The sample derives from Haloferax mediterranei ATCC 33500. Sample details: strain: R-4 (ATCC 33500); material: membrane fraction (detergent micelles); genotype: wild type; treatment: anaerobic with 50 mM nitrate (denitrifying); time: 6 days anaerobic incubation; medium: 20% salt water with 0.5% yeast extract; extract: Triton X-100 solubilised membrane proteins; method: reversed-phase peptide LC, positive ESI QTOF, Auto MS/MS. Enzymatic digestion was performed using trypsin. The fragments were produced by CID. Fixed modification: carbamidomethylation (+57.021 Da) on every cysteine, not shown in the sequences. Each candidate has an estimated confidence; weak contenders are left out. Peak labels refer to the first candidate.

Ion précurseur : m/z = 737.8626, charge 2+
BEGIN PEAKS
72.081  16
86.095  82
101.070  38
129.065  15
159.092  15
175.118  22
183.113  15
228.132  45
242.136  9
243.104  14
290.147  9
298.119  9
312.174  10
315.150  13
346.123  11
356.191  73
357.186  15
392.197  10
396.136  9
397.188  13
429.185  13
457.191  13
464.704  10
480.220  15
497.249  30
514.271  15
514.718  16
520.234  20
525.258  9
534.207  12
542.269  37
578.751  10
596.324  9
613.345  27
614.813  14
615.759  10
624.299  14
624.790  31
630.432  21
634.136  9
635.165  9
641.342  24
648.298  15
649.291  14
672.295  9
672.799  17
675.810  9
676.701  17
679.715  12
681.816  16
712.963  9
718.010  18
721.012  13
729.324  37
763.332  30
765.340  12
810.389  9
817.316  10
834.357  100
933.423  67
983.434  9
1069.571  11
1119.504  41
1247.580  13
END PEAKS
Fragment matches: y1 +R = 175.118 | y2 +D = 290.147 | y4 +TE = 520.234 | y5 +Q = 648.298 | y6 +D = 763.332 | y7 +A = 834.357 | y8 +V = 933.423 | y9 +W = 1119.504 | y10 +Q = 1247.580 | b2 +IN = 228.132 | b3 +Q = 356.191 | b4 +W = 542.269 | b5 +V = 641.342 | y11-H2O++ = 672.295 | y11-NH3++ = 672.799 | b7-NH3 = 810.389 | a5 = 613.345 | parent-NH3++ = 729.324 | TED internal = 346.123 | NQW internal = 429.185 | V immonium = 72.081 | L/I immonium = 86.095 | Q immonium = 101.070 | W immonium = 159.092
ID: INQWVADQTEDR
Confidence: very likely
Alternative assignments: none
Precursor error: +17.5 ppm
Matched intensity: 59%
Bonds covered: 9 of 11
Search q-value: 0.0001
Protein match: Serine protease (spi, I3R703)
Location: 207-218
Protein's organism: Haloferax mediterranei
Measured neutral mass: 1473.711 Da
Order not shown by the fragments: I1-N2, T9-E10